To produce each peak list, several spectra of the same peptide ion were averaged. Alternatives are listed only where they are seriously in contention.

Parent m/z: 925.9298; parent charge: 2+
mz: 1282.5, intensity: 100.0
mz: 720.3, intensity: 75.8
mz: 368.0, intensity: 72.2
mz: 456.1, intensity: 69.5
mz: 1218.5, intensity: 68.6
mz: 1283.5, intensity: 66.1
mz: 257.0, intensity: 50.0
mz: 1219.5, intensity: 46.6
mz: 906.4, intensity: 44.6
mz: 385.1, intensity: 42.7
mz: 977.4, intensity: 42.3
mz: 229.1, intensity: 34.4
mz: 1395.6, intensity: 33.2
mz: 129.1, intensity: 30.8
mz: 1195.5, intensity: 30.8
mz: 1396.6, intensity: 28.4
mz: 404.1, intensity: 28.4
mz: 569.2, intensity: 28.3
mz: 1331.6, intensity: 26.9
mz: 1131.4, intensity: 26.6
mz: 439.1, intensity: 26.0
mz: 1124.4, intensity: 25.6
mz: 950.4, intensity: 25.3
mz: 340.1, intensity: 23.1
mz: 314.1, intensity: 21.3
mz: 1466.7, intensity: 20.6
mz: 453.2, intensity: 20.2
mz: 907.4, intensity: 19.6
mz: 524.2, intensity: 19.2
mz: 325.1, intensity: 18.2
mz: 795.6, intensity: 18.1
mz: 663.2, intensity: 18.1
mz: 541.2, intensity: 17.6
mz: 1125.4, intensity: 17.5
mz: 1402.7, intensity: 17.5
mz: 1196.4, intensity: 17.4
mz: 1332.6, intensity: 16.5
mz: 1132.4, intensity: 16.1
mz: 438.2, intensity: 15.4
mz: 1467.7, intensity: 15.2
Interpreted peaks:
129.1	b2 or y1-H2O
229.1	a4
257.0	b4
368.0	b5-NH3
385.1	b5
404.1	y3
438.2	b6-H2O
439.1	b6-NH3
456.1	b6
541.2	a7
569.2	b7
663.2	y6
720.3	y7
906.4	y8
907.4	y8+i
977.4	y9
1124.4	y10
1125.4	y10+i
1131.4	b12
1132.4	b12+i
1195.5	y11
1196.4	y11+i
1282.5	y12
1283.5	y12+i
1395.6	y13
1396.6	y13+i
1466.7	y14
1467.7	y14+i
Call: AGGAQAISAM(+15.99)AWGTASC(+57.02)PK
Confidence in the match: 99%
Mods: oxidation on M10 and carbamidomethylation on C17
Elemental formula: C77H123N23O26S2
Monoisotopic mass: 1849.8451 Da
Order taken from the database: A1-A4, T14-S16, C17-K19

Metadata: The sample originates from Zea mays. Precursors were fragmented using HCD. Fragment tolerance: 0.5 m/z.